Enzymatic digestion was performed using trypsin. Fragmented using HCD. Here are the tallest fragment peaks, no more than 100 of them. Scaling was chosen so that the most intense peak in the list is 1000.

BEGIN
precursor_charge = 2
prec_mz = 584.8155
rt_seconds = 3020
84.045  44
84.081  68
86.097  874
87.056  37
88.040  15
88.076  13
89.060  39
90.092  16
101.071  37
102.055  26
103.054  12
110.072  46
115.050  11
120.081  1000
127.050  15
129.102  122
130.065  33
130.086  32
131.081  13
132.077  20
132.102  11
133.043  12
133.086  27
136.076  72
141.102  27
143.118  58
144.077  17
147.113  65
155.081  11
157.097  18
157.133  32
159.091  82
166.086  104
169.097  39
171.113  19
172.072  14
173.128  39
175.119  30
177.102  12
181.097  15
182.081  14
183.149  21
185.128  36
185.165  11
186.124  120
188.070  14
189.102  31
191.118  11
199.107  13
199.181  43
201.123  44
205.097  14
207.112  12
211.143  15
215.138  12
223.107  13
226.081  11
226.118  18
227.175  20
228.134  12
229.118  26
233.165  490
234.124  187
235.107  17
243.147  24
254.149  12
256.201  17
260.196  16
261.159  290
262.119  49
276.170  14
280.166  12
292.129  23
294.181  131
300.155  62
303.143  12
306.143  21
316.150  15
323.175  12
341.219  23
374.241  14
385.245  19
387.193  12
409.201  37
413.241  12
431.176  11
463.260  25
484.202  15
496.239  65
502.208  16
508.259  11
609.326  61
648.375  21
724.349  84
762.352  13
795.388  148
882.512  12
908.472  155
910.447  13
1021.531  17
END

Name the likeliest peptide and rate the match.
FLIADISDFK
Certainty: secure
Close rivals: none

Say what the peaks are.
84.081 → K-NH3 immonium
86.097 → L/I immonium
88.040 → D immonium
120.081 → F immonium
129.102 → y1-H2O
130.086 → y1-NH3
147.113 → y1
157.133 → int. IA-CO
173.128 → int. IS-CO
185.128 → int. IA
199.181 → int. LI-CO
201.123 → int. IS
227.175 → int. LI
229.118 → int. DI
233.165 → a2
243.147 → b2-H2O
261.159 → b2
276.170 → y2-H2O
294.181 → y2
300.155 → int. IAD
316.150 → int. DIS
374.241 → b3
413.241 → int. LIAD
431.176 → int. DISD
496.239 → y4
609.326 → y5
724.349 → y6
795.388 → y7
908.472 → y8